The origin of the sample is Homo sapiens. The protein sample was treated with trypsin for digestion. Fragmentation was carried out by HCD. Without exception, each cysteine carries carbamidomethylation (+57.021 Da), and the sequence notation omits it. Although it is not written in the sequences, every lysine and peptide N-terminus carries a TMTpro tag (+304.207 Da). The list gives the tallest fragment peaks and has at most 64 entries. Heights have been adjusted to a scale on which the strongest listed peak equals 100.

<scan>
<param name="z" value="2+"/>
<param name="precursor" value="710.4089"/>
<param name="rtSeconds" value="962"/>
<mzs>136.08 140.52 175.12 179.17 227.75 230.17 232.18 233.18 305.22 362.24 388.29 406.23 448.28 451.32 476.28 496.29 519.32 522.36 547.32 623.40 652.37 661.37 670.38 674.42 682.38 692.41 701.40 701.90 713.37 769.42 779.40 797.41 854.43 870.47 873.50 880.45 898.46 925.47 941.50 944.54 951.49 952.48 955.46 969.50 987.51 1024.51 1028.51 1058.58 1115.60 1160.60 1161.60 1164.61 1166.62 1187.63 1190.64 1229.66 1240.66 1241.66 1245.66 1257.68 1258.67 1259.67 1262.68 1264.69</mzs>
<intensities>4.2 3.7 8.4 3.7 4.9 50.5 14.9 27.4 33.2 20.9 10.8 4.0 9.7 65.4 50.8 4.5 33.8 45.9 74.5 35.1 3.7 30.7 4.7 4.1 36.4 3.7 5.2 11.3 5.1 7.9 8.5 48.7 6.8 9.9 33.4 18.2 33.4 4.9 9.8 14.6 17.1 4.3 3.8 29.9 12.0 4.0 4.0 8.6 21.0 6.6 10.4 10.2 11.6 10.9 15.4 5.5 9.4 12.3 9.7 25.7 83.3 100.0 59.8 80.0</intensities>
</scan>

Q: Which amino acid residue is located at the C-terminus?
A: Lysine (K)

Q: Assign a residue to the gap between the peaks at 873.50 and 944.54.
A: A residue mass of 71.04, that of alanine (A), matches the observed gap of 71.04.

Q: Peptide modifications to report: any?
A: No.

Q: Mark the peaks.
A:
451.32  y1+ +K
522.36  y2+ +A
623.40  y3+ +T
873.50  y5+ +YS
944.54  y6+ +A
1058.58  y7+ +N
362.24  b1+ +G
476.28  b2+ +N
547.32  b3+ +A
797.41  b5+ +YS
898.46  b6+ +T
969.50  b7+ +A
779.40  b5-H2O+
880.45  b6-H2O+
951.49  b7-H2O+
952.48  b7-NH3+
448.28  a2+
519.32  a3+
769.42  a5+
870.47  a6+
941.50  a7+
701.40  prec-H2O++
701.90  prec-NH3++
136.08  Imm-Y
305.22  tag ion

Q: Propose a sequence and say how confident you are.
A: GNAYSTAK (prob. 99%)

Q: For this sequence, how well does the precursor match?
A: The expected m/z is 710.4080, making the error +1.2 ppm.

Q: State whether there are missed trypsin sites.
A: The peptide contains none.